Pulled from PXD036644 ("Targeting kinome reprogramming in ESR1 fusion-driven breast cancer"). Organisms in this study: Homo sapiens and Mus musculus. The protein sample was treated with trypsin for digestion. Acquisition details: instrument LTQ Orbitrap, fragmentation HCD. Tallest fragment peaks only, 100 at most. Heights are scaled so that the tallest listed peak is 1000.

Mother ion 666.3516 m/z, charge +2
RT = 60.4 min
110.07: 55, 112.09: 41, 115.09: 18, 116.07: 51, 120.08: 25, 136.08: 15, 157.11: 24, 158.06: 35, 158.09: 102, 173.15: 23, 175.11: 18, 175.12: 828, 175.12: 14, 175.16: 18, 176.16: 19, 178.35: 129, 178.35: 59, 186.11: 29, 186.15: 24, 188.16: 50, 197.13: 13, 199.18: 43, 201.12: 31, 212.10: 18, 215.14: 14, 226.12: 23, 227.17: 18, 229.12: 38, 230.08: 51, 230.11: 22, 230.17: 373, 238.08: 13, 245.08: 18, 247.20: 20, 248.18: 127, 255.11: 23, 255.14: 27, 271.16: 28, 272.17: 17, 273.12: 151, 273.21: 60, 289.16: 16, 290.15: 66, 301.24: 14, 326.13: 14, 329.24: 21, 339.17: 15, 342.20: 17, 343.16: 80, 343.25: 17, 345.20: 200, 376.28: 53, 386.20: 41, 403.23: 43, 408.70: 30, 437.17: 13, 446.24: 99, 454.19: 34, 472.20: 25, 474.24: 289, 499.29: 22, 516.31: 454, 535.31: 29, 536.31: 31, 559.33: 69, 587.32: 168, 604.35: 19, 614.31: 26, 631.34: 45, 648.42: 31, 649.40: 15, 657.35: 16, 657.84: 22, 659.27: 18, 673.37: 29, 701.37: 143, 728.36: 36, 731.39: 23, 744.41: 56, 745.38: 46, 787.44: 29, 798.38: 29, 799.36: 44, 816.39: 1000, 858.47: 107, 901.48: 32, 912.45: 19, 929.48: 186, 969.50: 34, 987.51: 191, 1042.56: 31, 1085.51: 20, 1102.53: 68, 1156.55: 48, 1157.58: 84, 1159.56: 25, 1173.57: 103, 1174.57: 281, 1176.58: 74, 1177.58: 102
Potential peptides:
- [TMT6plex]-DELNDLIDR, 99%
Modified residues: a TMT 6/10/11-plex tag on the N-terminus; Precursor error: -3.4 ppm; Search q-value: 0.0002; Protein: Threonine synthase-like 2 (THNSL2, Q86YJ6); Location: 71-79; Measured neutral mass: 1330.689 Da
Annotation: 175.12: y1; 290.15: y2; 403.23: y3; 516.31: y4; 631.34: y5; 745.38: y6; 858.47: y7; 987.51: y8; 345.20: b1; 474.24: b2; 587.32: b3; 701.37: b4; 816.39: b5; 929.48: b6; 1042.56: b7; 1157.58: b8; 157.11: y1-H2O; 158.09: y1-NH3; 273.12: y2-NH3; 386.20: y3-NH3; 499.29: y4-NH3; 614.31: y5-NH3; 728.36: y6-NH3; 969.50: y8-H2O; 798.38: b5-H2O; 799.36: b5-NH3; 912.45: b6-NH3; 446.24: a2; 559.33: a3; 673.37: a4; 901.48: a6; 657.35: precursor-H2O++; 657.84: precursor-NH3++; 199.18: LI-CO internal; 201.12: DL-CO internal; 227.17: LI internal; 229.12: DL internal; 230.08: ND internal; 342.20: DLI internal; 343.16: LND internal; 472.20: ELND internal; 112.09: Imm-R-NH3; 230.17: tag ion